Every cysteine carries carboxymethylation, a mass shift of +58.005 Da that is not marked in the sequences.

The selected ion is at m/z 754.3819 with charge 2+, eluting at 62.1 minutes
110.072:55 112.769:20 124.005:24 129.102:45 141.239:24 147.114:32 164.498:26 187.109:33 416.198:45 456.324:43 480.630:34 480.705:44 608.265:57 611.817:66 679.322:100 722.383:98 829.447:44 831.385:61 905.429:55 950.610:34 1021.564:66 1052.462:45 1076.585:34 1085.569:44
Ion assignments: nothing assigned
Top candidate: unknown
Observed mass: 1506.749 Da

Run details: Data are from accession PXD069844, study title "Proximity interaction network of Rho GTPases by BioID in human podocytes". The sample originates from Homo sapiens. Conditions of this sample: material: immortalized podocytes, streptavidin pulldown; treatment: BioID bait Cdc42; genotype: wild type. Digestion enzyme: trypsin. The spectra were recorded on Orbitrap Fusion.